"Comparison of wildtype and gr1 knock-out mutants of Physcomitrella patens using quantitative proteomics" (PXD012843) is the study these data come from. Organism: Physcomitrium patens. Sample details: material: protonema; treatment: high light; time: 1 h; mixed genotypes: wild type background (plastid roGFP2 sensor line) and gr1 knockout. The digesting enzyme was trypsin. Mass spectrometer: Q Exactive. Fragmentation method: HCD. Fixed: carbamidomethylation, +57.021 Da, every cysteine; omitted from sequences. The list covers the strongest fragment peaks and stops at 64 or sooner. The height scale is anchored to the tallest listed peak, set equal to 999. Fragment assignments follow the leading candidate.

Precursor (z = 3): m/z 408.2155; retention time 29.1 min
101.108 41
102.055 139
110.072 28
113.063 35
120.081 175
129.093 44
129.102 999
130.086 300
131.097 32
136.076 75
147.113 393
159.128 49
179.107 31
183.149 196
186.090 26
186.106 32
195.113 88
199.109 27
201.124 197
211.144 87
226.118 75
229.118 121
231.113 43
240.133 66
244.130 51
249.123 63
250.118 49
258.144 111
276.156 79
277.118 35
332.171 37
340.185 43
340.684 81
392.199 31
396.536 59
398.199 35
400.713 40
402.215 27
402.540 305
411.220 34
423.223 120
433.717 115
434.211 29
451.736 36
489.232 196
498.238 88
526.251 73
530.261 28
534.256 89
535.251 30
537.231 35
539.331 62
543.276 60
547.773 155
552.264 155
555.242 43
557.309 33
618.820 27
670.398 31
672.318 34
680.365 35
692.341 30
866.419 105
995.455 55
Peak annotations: 101.108 is a1 | 102.055 is E immonium | 120.081 is F immonium | 129.102 is y1-H2O | 130.086 is y1-NH3 | 147.113 is y1 | 201.124 is internal-VE-CO | 211.144 is b2-NH3 | 229.118 is internal-VE | 244.130 is internal-DK | 249.123 is internal-EF-CO | 258.144 is y2-H2O | 276.156 is y2 | 277.118 is internal-EF | 332.171 is y5-NH3++ | 340.185 is b3-NH3 | 340.684 is y5++ | 392.199 is b7-NH3++ | 398.199 is y6++ | 400.713 is b7++ | 402.215 is prec-H2O+++ | 402.540 is prec-NH3+++ | 411.220 is b4-NH3 | 423.223 is y3 | 433.717 is y7++ | 489.232 is y8-H2O++ | 498.238 is y8++ | 526.251 is b5-NH3 | 530.261 is b9-NH3++ | 534.256 is y4-H2O | 543.276 is b5 | 547.773 is y9++ | 552.264 is y4 | 680.365 is y5 | 866.419 is y7 | 995.455 is y8
Call: KVEADKEFEK [99%]
Monoisotopic mass: 1221.6241 Da
Bonds covered: 9 of 9
Order taken from the database: none